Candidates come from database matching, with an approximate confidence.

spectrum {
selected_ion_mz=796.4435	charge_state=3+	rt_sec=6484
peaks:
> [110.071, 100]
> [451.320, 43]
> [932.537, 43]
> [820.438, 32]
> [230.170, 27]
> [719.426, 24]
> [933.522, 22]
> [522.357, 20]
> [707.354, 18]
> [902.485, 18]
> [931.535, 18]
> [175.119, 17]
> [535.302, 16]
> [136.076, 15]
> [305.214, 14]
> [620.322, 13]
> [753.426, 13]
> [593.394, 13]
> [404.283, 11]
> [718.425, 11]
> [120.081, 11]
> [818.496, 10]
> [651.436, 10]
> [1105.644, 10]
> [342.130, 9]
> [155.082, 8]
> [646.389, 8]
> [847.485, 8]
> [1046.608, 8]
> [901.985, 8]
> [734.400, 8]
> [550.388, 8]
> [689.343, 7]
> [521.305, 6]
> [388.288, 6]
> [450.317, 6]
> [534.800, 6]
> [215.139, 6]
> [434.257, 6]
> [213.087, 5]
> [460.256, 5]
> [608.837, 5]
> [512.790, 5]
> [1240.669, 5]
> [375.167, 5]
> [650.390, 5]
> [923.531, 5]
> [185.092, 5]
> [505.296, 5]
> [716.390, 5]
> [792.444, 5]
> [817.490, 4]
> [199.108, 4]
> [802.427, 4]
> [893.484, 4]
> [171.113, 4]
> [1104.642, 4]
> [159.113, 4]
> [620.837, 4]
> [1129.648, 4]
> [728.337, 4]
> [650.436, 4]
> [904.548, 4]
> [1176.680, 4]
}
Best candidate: [+304.2071]-EAN[+0.9840]SIIITPGYGLC[+57.0215]AAK[+304.2071] (99%)
Molecular formula: C94[13C]14H177N21[15N]4O32S
Mass error: +1.0 ppm
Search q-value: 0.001
Precursor neutral mass: 2386.309 Da
Residues whose order the peaks leave open: P9-Y11, G12-L13
Fragment ions: {"451.320": "y1", "522.357": "y2", "593.394": "y3", "753.426": "y4", "923.531": "y6", "1240.669": "y9", "620.837": "y9^2", "434.257": "b1", "505.296": "b2", "620.322": "b3", "707.354": "b4", "820.438": "b5", "933.522": "b6", "1046.608": "b7", "689.343": "b4-H2O", "802.427": "b5-H2O", "1129.648": "b8-H2O", "792.444": "a5", "375.167": "PGYG internal", "136.076": "Imm-Y", "305.214": "tag ion"}

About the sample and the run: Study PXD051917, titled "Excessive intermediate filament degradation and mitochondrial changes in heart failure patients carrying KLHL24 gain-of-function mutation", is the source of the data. The sample was prepared from Homo sapiens. Proteins were subjected to digestion with trypsin. Instrument: Orbitrap Exploris 480 (fragmentation by HCD).